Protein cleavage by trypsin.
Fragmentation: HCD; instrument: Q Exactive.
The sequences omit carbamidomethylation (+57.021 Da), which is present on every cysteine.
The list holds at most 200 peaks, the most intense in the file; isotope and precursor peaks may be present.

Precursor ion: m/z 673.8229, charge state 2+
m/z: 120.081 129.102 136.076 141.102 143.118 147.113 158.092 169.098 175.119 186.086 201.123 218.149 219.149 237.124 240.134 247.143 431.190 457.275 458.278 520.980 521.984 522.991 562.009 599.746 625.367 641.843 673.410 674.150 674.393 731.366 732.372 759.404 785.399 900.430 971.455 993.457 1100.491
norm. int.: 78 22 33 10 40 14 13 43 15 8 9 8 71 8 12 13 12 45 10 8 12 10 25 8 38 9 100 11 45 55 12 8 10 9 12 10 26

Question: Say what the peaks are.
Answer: y1+ +K at 147.113 | y2+ +A at 218.149 | y5+ +PAA at 457.275 | y7+ +PA at 625.367 | y8+ +C at 785.399 | y9+ +D at 900.430 | y10+ +A at 971.455 | y11+ +E at 1100.491 | b2+ +FV at 247.143 | y1-H2O+ at 129.102 | y2-NH3+ at 201.123 | a2+ at 219.149 | internal PA-CO at 141.102 | internal PA at 169.098 | internal APA at 240.134 | F immonium at 120.081 | y5+ isotope at 458.278

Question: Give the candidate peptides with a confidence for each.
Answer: {"FVEADCPAPAAAK": "99%"}

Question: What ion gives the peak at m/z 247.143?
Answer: Assignment for m/z 247.143: b2+, i.e. the first 2 residues (FV), charge 1+.

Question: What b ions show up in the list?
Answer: b2.